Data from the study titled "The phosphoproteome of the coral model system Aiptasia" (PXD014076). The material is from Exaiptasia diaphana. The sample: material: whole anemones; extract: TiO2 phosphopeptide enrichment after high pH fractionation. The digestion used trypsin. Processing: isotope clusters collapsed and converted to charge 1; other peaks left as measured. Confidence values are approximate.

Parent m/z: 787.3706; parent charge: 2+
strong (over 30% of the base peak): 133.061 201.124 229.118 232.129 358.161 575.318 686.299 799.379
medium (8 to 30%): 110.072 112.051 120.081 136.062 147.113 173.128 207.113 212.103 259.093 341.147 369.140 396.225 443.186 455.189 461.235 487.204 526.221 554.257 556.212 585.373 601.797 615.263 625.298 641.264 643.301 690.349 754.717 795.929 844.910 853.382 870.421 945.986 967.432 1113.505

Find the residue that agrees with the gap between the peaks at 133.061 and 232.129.
The separation is 99.068, consistent with valine (V) at residue mass 99.068.

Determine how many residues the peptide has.
The peptide has 14 residues.

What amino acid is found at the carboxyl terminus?
Asparagine, i.e. N.

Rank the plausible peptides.
  DLEEQALANEQTVN (secure)

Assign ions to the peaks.
  133.06 y1
  201.12 a2
  229.12 b2
  232.13 y2
  259.09 int(EE)
  358.16 b3
  443.19 int(ANEQ)
  461.24 y4
  487.20 b4
  615.26 b5
  686.30 b6
  799.38 b7
  870.42 b8
  967.43 b9-NH3
  1113.51 b10

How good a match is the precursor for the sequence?
The m/z calculates to 787.3706, so the error is -0.1 ppm.

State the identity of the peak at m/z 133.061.
mz=133.061; ion=y1; description=the last residue (N), charge 1+